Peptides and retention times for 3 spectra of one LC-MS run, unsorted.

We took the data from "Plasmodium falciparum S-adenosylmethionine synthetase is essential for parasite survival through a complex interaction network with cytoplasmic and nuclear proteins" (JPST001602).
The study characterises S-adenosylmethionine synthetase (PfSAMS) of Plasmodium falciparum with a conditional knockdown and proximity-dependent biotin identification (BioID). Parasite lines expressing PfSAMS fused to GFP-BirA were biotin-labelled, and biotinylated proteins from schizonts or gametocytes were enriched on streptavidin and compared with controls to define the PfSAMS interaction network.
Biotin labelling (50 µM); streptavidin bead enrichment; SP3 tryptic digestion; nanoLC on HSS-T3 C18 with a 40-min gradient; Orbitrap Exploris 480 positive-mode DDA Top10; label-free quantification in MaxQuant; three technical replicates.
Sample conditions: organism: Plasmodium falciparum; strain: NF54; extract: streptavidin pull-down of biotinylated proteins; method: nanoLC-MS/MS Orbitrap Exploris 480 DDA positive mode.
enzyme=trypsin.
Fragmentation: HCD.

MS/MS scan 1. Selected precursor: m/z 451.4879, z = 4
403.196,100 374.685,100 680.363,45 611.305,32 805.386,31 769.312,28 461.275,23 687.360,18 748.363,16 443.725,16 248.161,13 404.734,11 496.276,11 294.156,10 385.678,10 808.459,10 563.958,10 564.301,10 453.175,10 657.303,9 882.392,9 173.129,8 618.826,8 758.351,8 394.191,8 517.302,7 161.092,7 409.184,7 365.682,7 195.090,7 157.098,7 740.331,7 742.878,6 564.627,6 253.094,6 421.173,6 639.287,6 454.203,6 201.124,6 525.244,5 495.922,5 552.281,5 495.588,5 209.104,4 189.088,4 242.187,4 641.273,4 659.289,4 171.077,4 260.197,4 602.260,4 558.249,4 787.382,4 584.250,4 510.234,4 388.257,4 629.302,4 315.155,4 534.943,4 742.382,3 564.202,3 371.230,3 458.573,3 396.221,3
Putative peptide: ISTQHAEDIKYEQLK
Posterior probability: 99%
Close rivals: nothing close
Assignments: y2 +LK (260.20); y3 +Q (388.26); y4 +E (517.30); y5 +Y (680.36); y6 +K (808.46); y6²⁺ (404.73); y7²⁺ +I (461.28); y10²⁺ +AED (618.83); y11²⁺ +H (687.36); y11³⁺ (458.57); y13³⁺ +TQ (534.94); y14³⁺ +S (563.96); b2 +IS (201.12); b8 (882.39); y2-H2O (242.19); y3-NH3 (371.23); y6-NH3²⁺ (396.22); y12-H2O²⁺ (742.38); y12-NH3²⁺ (742.88); a2 (173.13); int YEQ (421.17); int HAED (453.18); int STQH (454.20)
Retention time: 19.7 min

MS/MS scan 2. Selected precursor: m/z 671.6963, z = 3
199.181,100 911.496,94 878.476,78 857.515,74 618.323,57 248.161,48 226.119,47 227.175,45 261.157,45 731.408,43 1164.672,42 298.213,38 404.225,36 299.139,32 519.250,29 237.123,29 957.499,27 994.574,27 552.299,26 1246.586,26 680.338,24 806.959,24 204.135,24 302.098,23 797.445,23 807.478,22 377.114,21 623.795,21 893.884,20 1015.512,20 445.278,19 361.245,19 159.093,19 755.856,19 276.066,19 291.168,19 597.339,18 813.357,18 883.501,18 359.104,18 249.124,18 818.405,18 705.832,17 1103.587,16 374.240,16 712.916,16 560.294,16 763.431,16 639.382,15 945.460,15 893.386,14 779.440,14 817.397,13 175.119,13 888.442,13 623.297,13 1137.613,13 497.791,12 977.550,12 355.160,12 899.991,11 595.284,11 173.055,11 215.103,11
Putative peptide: VN(deam)GESTFIGIHPSNVVLTK
Posterior probability: 99%
Close rivals: nothing close
Assignments: y2 +TK (248.16); y3 +L (361.25); y8 (857.52); y9 +H (994.57); y9²⁺ (497.79); y11 +GI (1164.67); y12²⁺ +I (639.38); y13²⁺ +F (712.92); y14²⁺ +T (763.43); y15²⁺ +S (806.96); y17²⁺ +GE (899.99); y18²⁺ +N(deam) (957.50); b2 +VN(deam) (215.10); y9-NH3 (977.55); b16-NH3²⁺ (818.41); int N(deam)GE (302.10)
Retention time: 31.8 min

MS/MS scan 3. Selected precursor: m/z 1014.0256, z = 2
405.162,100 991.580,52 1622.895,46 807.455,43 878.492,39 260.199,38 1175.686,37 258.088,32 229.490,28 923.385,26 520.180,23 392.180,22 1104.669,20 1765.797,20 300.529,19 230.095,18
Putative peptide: C(cam)PFN(deam)GQFAILAGVYEVIK
Posterior probability: 98%
Close rivals: nothing close
Assignments: y2 +IK (260.20); y7 (807.46); y8 +A (878.49); y9 +L (991.58); y10 +I (1104.67); y11 +A (1175.69); y15 (1622.90); b2 +C(cam)P (258.09); b3 +F (405.16); b4 +N(deam) (520.18); b8 (923.39); a2 (230.10); int VYE (392.18)
Retention time: 47.4 min